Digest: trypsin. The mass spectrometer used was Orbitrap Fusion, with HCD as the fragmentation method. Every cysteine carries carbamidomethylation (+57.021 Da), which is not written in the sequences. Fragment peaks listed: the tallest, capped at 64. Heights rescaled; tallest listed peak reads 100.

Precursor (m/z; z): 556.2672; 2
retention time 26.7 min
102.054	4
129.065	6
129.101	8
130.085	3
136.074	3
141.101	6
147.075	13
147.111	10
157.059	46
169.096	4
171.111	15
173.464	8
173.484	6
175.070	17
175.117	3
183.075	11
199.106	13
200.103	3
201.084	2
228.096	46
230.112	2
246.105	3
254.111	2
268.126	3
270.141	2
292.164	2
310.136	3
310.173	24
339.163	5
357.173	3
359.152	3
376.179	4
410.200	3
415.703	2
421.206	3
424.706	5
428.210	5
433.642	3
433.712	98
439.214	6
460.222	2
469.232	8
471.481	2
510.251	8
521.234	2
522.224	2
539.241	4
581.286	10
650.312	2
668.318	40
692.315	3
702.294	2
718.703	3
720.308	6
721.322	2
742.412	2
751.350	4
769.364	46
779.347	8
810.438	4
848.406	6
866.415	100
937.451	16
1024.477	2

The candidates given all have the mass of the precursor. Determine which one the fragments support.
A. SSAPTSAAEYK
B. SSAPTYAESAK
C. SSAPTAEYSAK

Pick A, SSAPTSAAEYK.

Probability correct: 0.99
Ion assignments: y8 (866.415); y8++ (433.712); b2-H2O (157.059); y7 (769.364); b3-H2O (228.096); y6 (668.318); y2 (310.173); b2 (175.070); y9 (937.451); internal PT-CO (171.111); internal PT (199.106); a2 (147.075); internal AE-H2O (183.075); y5 (581.286); y1 (147.111); y1-H2O (129.101); y9++ (469.232); y4 (510.251); y3 (439.214); y8-H2O (848.406); internal AP-CO (141.101); y8-H2O++ (424.706); internal PTSAA (428.210); y7-H2O++ (376.179); y7-H2O (751.350); internal AP (169.096); Imm-E (102.054); internal SAAE (359.152); internal SAPT (357.173); b3 (246.105); y1-NH3 (130.085); y3-H2O (421.206); Imm-Y (136.074); internal AE (201.084); internal SAA (230.112); y10 (1024.477); y9-H2O++ (460.222); y2-H2O (292.164); y6-H2O (650.312); internal APT (270.141)